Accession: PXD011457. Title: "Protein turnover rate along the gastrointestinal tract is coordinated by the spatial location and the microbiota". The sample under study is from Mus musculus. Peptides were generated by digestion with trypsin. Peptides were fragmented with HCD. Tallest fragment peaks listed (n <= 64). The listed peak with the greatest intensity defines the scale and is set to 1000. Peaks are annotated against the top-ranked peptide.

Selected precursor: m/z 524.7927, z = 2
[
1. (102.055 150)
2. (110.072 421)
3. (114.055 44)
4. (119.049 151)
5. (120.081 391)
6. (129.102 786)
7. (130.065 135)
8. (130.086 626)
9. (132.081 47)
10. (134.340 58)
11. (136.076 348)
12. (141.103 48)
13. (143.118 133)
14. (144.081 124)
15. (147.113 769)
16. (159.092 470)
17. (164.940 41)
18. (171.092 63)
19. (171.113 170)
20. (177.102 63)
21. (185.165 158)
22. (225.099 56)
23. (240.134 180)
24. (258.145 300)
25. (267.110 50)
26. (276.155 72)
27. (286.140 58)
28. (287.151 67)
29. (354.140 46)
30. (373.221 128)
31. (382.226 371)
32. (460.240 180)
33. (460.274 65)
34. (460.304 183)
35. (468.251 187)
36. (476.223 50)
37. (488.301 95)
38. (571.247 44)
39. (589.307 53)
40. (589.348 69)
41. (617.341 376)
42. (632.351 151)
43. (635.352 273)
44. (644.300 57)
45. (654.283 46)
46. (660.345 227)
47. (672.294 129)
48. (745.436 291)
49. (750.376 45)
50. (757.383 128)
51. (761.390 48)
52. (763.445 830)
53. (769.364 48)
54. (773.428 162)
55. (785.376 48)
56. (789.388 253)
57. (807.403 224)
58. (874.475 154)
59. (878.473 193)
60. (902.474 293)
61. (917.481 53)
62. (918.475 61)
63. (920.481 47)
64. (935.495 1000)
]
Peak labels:
y8: 935.495
y6: 763.445
y1-H2O: 129.102
y1: 147.113
y1-NH3: 130.086
imm(F): 120.081
y6++: 382.226
a3: 258.145
b8: 902.474
y6-H2O: 745.436
b6: 660.345
y7: 878.473
y8++: 468.251
b2: 171.113
b7: 773.428
a8: 874.475
a6: 632.351
imm(E): 102.055
a2: 143.118
y6-H2O++: 373.221
internal FRAL: 488.301
y2: 276.155
y4: 460.274
y8-NH3: 918.475
b3: 286.140
y8-H2O: 917.481
b5: 589.307
internal GDFR: 476.223
First choice: IGDFRALEK - 99%
Theoretical neutral mass: 1047.5713 Da
Precursor error: -0.4 ppm
Protein match: Apoptosis-inducing factor 1, mitochondrial (Aifm1, Q9Z0X1)
Position in protein: 286-294
Organism: Mus musculus
Precursor neutral mass: 1047.571 Da
Residues whose order the peaks leave open: F4-R5